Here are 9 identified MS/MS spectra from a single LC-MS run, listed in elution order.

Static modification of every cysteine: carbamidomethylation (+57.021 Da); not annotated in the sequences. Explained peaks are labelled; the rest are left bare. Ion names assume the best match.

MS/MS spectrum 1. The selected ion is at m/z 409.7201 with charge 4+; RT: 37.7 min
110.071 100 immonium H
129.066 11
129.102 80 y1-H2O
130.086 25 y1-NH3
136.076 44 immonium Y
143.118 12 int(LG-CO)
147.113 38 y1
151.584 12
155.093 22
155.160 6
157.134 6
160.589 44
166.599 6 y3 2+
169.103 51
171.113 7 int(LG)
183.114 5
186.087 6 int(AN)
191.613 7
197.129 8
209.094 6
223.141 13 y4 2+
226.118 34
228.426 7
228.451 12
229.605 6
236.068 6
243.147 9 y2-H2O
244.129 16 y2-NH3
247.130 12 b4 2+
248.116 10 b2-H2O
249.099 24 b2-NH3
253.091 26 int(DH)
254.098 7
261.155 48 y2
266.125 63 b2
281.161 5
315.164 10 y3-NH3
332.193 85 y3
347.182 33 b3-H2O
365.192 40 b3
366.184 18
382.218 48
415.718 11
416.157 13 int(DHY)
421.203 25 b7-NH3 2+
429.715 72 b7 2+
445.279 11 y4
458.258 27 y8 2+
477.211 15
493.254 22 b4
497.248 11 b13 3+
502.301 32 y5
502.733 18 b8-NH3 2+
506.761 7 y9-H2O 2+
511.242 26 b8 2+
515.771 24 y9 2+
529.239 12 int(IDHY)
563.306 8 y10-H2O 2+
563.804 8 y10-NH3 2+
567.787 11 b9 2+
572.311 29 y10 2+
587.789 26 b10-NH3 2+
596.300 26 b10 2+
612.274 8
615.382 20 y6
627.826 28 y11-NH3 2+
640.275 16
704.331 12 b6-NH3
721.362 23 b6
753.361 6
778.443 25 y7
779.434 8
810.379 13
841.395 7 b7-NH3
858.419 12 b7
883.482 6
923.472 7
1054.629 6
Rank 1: HQVQIDHYLGLANK
Match confidence: confident
Not ruled out: none in contention

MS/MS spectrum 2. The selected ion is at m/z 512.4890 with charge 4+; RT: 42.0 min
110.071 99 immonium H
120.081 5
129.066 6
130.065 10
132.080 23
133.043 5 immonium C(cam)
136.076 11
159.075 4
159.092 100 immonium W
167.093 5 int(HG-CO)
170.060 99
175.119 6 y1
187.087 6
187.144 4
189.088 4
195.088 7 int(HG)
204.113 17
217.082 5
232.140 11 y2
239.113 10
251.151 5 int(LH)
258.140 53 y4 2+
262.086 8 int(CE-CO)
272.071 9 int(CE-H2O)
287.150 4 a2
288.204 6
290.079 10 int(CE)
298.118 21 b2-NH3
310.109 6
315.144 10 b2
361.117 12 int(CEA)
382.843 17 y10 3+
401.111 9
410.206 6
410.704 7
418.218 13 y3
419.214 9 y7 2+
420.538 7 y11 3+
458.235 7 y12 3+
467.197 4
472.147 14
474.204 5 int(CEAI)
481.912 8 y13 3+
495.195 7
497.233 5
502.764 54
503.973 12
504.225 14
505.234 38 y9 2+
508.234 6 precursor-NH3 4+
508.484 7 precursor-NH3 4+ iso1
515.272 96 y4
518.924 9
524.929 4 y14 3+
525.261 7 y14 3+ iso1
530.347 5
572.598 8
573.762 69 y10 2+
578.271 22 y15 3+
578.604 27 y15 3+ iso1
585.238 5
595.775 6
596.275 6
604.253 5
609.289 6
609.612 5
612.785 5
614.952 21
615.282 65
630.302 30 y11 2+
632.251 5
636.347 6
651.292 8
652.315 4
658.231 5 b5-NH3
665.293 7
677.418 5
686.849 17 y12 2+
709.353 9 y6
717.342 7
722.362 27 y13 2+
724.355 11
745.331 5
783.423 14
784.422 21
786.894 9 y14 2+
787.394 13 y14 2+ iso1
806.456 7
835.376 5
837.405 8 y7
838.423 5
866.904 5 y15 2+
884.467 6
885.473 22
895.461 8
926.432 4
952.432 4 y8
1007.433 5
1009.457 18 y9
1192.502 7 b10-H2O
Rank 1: WQCEAILHGDQGHPWGR
Match confidence: confident
Not ruled out: none in contention

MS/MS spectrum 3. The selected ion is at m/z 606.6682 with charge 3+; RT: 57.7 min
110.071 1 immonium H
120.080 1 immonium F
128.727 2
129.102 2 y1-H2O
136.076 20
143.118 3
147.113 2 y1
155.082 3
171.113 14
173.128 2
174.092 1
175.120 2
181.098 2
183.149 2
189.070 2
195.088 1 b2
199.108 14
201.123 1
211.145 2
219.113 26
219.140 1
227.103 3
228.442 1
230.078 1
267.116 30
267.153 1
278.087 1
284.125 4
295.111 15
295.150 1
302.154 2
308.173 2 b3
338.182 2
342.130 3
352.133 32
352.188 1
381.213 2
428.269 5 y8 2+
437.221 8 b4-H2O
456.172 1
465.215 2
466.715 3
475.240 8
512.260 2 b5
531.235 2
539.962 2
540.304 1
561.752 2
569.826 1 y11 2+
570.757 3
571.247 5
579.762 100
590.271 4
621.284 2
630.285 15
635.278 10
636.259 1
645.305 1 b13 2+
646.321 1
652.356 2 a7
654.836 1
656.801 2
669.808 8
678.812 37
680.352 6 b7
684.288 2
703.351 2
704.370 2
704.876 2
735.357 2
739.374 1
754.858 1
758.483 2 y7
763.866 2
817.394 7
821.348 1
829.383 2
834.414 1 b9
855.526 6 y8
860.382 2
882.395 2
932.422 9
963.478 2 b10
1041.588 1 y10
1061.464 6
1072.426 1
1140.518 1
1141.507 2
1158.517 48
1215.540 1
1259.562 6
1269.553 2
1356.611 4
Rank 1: GHLFGPAPGEPTQVVAIK
Match confidence: probable
Not ruled out: none in contention
Likely co-fragmented peptide: YMGLPTPEDNLDHYR, charge 3, m/z 607.61; its peaks: y1 175.12, b2 295.11, y2 338.18, b3 352.13, b4 465.22, y3 475.24, y4 590.27, y5 703.35, y6 817.39, y7 932.42, y8 1061.46, y9 1158.52, y10 1259.56, y11 1356.61

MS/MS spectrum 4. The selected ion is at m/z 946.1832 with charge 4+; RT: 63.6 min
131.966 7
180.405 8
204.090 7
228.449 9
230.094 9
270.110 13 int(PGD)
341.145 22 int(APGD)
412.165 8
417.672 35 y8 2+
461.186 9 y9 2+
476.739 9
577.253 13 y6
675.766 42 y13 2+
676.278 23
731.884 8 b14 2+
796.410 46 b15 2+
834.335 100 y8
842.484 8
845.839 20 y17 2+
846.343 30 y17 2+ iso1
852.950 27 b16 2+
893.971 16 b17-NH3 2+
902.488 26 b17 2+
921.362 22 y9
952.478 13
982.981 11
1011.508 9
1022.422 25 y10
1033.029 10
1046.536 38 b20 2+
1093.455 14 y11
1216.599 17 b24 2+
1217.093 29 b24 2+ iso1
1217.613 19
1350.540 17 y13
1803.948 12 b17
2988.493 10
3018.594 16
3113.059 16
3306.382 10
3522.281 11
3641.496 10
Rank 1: LSTHTHTLSLTGVNELVCGAPGDAPCATSPCGGAGCR
Match confidence: probable
Not ruled out: none in contention

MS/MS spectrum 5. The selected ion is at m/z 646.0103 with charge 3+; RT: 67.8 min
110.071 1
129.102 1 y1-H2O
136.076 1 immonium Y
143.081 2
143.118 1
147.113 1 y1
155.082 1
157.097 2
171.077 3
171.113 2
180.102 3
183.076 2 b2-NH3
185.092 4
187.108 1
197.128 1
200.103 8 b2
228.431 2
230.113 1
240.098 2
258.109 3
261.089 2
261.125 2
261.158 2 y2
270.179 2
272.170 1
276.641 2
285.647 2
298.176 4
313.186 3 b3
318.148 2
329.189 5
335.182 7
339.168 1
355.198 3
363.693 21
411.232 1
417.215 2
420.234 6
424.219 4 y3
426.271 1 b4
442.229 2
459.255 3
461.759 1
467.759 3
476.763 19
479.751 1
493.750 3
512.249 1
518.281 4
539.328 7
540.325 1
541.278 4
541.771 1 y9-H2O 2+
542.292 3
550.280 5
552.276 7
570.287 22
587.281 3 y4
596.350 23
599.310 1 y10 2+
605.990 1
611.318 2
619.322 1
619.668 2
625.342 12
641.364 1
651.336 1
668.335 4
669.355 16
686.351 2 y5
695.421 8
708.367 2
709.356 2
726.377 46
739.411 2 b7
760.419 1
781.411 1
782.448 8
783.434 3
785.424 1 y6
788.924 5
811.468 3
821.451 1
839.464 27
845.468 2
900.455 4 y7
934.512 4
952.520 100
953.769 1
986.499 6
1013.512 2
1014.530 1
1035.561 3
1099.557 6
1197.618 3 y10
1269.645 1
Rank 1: AQILAQNPSIDVVYYNK
Match confidence: probable
Not ruled out: none in contention

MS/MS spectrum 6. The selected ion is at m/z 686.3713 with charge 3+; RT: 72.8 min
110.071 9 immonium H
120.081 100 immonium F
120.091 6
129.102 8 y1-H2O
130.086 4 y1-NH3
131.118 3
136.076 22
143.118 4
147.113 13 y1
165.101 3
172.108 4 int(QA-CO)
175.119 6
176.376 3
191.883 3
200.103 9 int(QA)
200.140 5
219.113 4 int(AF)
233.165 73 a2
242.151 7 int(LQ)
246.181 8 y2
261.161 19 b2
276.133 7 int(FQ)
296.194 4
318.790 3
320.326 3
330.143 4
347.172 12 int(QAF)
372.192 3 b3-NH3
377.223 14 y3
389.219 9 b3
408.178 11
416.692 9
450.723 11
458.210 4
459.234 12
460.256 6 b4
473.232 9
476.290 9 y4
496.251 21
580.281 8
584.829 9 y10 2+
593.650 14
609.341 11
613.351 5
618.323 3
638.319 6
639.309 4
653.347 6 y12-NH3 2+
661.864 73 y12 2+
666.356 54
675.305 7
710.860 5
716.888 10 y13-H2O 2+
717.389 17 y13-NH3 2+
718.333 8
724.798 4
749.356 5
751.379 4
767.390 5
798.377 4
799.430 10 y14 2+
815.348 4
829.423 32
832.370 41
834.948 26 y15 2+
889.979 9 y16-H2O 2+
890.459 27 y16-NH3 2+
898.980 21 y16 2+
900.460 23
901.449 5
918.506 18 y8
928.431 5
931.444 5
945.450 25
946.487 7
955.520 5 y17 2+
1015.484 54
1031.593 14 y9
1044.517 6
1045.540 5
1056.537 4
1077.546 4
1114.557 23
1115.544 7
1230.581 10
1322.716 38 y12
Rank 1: FLQAFQPGHLSQQVVMVK
Match confidence: confident
Not ruled out: none in contention
Likely co-fragmented peptide: FTHGFQNIVDAYGIGTYR, charge 3, m/z 687.01; its peaks: y1 175.12, y4 496.25, y6 666.36, b6 718.33, y7 829.42, b7 832.37, y8 900.46, y9 1015.48, y10 1114.56

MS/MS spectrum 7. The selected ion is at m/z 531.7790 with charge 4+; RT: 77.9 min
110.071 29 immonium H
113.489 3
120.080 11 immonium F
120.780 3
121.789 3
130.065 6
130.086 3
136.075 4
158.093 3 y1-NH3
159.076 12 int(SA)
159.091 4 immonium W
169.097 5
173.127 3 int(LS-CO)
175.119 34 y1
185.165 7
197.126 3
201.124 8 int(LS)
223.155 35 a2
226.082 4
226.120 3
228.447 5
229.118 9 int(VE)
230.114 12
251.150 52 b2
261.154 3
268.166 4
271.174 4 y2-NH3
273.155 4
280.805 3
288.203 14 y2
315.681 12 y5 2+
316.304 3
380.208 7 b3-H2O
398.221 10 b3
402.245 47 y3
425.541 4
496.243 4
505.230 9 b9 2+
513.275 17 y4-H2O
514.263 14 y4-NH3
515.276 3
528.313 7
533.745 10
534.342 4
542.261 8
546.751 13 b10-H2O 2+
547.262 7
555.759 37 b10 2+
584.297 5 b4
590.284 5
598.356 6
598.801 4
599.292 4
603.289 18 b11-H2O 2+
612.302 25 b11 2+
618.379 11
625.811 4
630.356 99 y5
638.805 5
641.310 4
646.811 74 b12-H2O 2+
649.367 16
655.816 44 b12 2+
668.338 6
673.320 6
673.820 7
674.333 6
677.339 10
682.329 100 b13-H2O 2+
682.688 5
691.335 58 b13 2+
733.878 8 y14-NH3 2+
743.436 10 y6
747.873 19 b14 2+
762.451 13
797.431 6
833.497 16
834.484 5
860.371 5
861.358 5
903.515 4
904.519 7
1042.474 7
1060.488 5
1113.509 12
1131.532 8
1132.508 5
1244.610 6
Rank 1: HIFWGSGSHTLSALVENLR
Match confidence: confident
Not ruled out: none in contention

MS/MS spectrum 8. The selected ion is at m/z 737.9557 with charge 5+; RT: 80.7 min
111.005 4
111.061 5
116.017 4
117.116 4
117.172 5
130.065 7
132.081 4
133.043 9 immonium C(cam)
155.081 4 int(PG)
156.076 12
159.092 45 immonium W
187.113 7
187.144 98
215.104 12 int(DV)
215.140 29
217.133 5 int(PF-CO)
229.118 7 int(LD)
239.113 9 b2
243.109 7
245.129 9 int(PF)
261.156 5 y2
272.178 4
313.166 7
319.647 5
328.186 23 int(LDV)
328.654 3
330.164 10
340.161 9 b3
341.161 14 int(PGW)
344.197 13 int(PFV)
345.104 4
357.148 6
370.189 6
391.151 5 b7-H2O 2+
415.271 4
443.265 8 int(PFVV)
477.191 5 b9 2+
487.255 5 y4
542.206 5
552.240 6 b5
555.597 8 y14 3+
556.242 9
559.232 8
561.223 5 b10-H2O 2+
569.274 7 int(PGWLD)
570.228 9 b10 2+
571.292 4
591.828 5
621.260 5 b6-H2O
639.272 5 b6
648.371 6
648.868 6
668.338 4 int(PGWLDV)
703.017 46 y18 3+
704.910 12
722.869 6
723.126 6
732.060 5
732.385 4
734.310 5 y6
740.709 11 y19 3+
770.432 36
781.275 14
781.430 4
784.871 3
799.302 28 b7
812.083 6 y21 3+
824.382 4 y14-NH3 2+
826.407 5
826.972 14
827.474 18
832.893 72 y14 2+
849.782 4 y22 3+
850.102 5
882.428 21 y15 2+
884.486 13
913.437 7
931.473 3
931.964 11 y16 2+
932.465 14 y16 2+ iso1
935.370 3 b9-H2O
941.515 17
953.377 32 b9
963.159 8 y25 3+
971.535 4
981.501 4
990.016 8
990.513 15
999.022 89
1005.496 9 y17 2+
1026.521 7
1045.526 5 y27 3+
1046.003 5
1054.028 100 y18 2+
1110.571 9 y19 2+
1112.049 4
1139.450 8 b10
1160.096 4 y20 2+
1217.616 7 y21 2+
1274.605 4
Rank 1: THTPDSCPGWLDVLPFVVPHRPTNVESCPENK
Match confidence: confident
Not ruled out: none in contention

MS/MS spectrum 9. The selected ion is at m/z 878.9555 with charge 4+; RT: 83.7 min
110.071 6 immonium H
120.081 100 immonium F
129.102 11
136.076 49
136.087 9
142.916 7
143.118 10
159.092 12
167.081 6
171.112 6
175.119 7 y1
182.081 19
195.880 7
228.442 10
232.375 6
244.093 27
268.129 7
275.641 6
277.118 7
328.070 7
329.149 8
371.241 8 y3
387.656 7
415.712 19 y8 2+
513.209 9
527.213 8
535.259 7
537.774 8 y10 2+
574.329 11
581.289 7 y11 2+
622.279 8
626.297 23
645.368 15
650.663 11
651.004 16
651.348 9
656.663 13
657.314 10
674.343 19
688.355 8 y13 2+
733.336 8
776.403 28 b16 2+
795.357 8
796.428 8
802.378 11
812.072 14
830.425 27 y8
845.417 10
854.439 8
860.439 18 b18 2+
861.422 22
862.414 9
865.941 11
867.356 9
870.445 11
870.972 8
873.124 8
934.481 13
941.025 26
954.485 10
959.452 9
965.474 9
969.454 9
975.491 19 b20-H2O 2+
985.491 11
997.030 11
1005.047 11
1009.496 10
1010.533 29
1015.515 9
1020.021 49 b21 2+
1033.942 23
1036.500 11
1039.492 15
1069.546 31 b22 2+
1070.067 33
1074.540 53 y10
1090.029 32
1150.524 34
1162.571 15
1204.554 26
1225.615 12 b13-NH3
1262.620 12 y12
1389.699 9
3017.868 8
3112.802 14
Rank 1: GGKPQFGLGELSAHATPAFTAVLTSPFPASGM[+15.9949]PVR
Match confidence: probable
Not ruled out: none in contention

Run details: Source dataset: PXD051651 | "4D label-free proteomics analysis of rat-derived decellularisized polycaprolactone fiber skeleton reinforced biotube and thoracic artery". Derived from Rattus norvegicus. Decellularized scaffolds trypsin-digested; peptides separated on EASY-nLC 1000 nano-UHPLC, NSI ionization, analysed label-free (4D) on Orbitrap Exploris 480. Conditions of this sample: material: decellularized polycaprolactone fiber reinforced biotube. Cleavage enzyme: trypsin. Fragmentation = HCD.